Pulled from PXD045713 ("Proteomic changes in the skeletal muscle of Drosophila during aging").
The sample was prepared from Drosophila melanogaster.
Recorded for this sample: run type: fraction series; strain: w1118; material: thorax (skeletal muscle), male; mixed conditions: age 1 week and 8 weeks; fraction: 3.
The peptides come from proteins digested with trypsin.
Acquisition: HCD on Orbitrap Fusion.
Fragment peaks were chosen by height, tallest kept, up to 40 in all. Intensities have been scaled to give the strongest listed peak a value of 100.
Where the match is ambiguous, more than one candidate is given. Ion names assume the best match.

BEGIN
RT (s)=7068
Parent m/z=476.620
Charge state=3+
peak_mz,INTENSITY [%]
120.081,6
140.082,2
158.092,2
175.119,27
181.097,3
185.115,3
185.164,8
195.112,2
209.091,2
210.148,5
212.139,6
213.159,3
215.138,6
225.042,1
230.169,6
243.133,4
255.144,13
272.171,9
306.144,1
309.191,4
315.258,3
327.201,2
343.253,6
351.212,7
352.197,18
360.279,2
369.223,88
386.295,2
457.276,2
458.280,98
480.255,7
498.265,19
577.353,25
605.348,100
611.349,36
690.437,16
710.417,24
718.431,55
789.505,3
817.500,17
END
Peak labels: 175.119 [y1], 272.171 [y2], 369.223 [y3], 185.115 [y3^2+], 498.265 [y4], 611.349 [y5], 710.417 [y6], 343.253 [b1], 458.280 [b2], 605.348 [b3], 718.431 [b4], 817.500 [b5], 158.092 [y1-NH3], 255.144 [y2-NH3], 351.212 [y3-H2O], 352.197 [y3-NH3], 480.255 [y4-H2O], 315.258 [a1], 577.353 [a3], 690.437 [a4], 789.505 [a5], 185.164 [internal-IV-CO], 195.112 [internal-PP], 213.159 [internal-IV], 215.138 [internal-IE-CO], 243.133 [internal-IE], 120.081 [imm. F], 230.169 [cleaved tag]
Shortlist:
* (tmt)-LDFIVIEPPR, firm, 99%
PTMs: a TMT 6/10/11-plex tag on the N-terminus
Formula: C65[13C]4H111N14[15N]O17
Calculated monoisotopic mass: 1426.8387 Da
Bonds covered: 9 of 9
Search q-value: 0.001